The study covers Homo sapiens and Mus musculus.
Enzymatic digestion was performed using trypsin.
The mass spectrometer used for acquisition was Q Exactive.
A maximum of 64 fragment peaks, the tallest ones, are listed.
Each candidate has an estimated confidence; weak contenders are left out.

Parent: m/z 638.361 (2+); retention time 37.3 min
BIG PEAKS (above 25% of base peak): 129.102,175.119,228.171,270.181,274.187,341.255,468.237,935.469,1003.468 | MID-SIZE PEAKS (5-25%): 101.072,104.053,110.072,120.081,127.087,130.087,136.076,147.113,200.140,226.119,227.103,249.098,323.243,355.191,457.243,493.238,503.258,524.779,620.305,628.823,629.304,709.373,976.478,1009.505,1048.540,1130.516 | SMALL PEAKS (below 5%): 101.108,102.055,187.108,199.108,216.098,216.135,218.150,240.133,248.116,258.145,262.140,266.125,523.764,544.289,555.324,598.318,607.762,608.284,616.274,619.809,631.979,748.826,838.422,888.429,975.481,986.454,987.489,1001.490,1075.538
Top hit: VKIPEPHTQAR (prob. 0.99)
PTMs: none
Calculated monoisotopic mass: 1274.7095 Da
Backbone bonds with an ion: 5 of 10
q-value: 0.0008
Stretches of unproven order: V1-K2, P6-A10
Labelled peaks:
101.072 → immonium Q
101.108 → immonium K
102.055 → immonium E
110.072 → immonium H
175.119 → y1
199.108 → internal PE-CO
227.103 → internal PE
228.171 → b2
323.243 → b3-H2O
341.255 → b3
355.191 → y6^2
468.237 → y8^2
524.779 → y9^2
709.373 → y6
838.422 → y7
935.469 → y8